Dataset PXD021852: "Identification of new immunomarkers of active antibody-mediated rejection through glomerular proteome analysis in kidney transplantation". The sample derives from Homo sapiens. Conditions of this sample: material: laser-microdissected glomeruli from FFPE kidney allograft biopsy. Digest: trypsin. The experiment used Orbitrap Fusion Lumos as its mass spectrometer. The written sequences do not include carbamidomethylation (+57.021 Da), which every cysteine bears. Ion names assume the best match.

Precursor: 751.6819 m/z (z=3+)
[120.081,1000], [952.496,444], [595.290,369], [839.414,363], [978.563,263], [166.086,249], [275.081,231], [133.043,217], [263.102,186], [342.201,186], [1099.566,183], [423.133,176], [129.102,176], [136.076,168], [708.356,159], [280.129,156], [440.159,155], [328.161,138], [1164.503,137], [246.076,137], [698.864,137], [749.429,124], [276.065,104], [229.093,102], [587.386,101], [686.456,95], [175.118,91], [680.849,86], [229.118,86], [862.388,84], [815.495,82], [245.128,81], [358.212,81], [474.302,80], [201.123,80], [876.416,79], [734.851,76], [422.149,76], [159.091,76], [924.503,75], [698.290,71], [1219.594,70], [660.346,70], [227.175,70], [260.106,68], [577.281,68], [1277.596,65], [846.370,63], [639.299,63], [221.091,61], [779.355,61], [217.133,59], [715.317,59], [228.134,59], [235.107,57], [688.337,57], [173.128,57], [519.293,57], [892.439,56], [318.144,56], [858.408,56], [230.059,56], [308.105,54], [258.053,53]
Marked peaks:
166.09,y1
280.13,y2
440.16,y3
595.29,b5
839.41,b7
952.50,b8
1099.57,b9
263.10,y2-NH3
422.15,y3-H2O
423.13,y3-NH3
577.28,b5-H2O
924.50,a8
217.13,int PF-CO
228.13,int NI
229.09,int NN
235.11,int FS
245.13,int PF
260.11,int VC
275.08,int CN
308.11,int FC
328.16,int NNV
358.21,int PFL
779.36,int PFLFCN
120.08,imm F
133.04,imm C(cam)
Candidate: KFSTMPFLFCNINNVCNF
Certainty: 0.90
Mods: only the fixed ones
Formula: C102H149N25O27S3
Theoretical neutral mass: 2252.0217 Da
Matched intensity: 56%
Bonds covered: 7 of 17
Organism: Homo sapiens
Observed mass: 2252.024 Da
Specificity: one end was not made by the enzyme
Residues whose order the peaks leave open: K1-M5, P6-F7, C10-V15